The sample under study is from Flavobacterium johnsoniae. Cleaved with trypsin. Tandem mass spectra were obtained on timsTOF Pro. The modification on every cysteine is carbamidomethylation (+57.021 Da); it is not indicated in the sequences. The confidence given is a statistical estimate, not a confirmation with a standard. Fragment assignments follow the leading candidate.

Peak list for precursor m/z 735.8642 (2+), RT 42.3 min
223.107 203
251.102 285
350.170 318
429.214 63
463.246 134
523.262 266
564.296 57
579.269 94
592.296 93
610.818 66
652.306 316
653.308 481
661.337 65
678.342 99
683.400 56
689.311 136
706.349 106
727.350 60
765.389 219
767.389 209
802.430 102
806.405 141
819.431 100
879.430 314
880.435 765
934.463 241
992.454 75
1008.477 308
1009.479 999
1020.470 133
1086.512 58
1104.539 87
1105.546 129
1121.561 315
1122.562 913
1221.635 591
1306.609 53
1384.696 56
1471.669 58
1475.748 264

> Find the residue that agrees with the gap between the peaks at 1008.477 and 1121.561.
A residue mass of 113.084, that of leucine or isoleucine (L/I), matches the observed gap of 113.084.

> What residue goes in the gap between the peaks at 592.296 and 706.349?
Measured gap 114.053 versus residue mass 114.043: a match to asparagine (N).

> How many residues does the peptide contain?
It contains 12 residues.

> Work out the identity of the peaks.
523.262 (y4); 652.306 (y5); 765.389 (y6); 879.430 (y7); 1008.477 (y8); 1121.561 (y9); 610.818 (y10^2); 251.102 (b2); 350.170 (b3); 592.296 (b5); 706.349 (b6); 819.431 (b7); 1104.539 (y9-17); 689.311 (b6-17); 223.107 (a2); 678.342 (a6); 727.350 (prec-17^2)

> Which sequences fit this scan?
SYVLENLENFSR (firm)